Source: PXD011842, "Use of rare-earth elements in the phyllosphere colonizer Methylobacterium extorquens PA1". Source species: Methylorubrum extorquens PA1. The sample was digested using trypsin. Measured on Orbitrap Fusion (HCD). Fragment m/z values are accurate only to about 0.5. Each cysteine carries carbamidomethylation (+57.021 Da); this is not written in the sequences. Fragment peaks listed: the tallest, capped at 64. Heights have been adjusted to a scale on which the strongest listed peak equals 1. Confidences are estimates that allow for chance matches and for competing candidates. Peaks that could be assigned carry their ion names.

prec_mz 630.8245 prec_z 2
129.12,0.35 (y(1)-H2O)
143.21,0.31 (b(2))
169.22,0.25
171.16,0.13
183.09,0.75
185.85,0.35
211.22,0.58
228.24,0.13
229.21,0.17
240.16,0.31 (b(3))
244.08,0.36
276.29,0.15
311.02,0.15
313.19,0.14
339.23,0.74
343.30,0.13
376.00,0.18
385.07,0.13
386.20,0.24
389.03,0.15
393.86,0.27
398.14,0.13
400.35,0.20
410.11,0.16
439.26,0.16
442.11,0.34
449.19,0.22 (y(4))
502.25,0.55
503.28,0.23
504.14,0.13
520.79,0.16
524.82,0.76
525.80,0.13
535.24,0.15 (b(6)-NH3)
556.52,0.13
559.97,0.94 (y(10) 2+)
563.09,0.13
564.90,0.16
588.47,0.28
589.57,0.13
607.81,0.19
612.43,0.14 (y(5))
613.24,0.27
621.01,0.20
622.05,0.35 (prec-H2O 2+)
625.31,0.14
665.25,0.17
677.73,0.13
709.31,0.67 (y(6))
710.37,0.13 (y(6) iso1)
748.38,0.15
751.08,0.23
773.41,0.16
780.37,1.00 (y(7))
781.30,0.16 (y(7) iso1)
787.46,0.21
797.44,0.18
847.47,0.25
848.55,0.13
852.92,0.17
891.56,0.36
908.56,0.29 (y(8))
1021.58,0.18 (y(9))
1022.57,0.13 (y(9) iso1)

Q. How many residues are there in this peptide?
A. It has 12 residues.

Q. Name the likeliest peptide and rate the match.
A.
  AAPLQAPYCAAK: near certain, 99%